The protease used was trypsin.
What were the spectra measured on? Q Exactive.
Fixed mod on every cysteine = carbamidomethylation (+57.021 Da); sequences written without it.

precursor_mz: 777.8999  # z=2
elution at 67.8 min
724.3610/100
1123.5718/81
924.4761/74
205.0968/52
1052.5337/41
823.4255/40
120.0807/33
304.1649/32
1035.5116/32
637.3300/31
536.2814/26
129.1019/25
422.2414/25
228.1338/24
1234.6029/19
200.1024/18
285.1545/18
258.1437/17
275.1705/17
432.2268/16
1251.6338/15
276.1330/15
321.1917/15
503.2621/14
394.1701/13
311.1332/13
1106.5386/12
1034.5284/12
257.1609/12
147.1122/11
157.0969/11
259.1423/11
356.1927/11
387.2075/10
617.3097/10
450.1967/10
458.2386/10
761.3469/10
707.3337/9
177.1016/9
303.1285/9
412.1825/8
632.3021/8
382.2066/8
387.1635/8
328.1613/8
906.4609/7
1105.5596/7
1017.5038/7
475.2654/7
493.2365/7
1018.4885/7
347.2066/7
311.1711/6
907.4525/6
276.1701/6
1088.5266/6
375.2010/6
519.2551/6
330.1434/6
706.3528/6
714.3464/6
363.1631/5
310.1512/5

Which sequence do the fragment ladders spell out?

Precursor record: m/z 777.8999 | charge 2+ | neutral mass 1553.785 Da.

y ladder (C-terminus first), start = water + proton (19.018):
y1 147.1122: +128.0944 = K
y2 275.1705: +128.0583 = Q
y3 422.2414: +147.0709 = F
y4 536.2814: +114.0400 = N
y5 637.3300: +101.0486 = T
y6 724.3610: +87.0310 = S
y7 823.4255: +99.0645 = V
y8 924.4761: +101.0506 = T
y9 1052.5337: +128.0576 = Q
y10 1123.5718: +71.0381 = A
y11 1251.6338: +128.0620 = Q
From the end of the y ladder to the whole peptide (MH+): 303.16 = a gap (could be F + R, in either order)

Series: b; read from: N-terminus; start: a proton (1.007):
b2 205.0968: +204.0895 = a gap (could be F + G, in either order)
b3 304.1649: +99.0681 = V
b4 432.2268: +128.0619 = Q
b5 503.2621: +71.0353 = A

The steps fix <204.0895>VQAQTVSTNFQK, where a mass stands for residues that they leave open.

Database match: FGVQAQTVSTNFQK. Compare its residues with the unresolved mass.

FG accounts for the 204.0895 gap (calc. 204.090).
The whole peptide comes to 1553.784 Da, against 1553.785 measured.

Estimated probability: 99%
Peak labels:
ion	m/z
immonium F	120.0807
y1-H2O	129.1019
y1	147.1122
int(GV)	157.0969
a2	177.1016
int(QA)	200.1024
b2	205.0968
int(VQ)	228.1338
y2-H2O	257.1609
y2-NH3	258.1437
y2	275.1705
int(FQ)	276.1330
a3	276.1701
int(GVQ)	285.1545
int(STN)	303.1285
b3	304.1649
int(QAQ)	328.1613
int(GVQA)	356.1927
int(TNF)	363.1631
y3	422.2414
b4	432.2268
int(STNF)	450.1967
a5	475.2654
b5	503.2621
y4-NH3	519.2551
y4	536.2814
y11-H2O²⁺	617.3097
y5	637.3300
y6-H2O	706.3528
y6-NH3	707.3337
y6	724.3610
y7	823.4255
y8-H2O	906.4609
y8-NH3	907.4525
y8	924.4761
y9-H2O	1034.5284
y9-NH3	1035.5116
y9	1052.5337
y10-H2O	1105.5596
y10-NH3	1106.5386
y10	1123.5718
y11-NH3	1234.6029
y11	1251.6338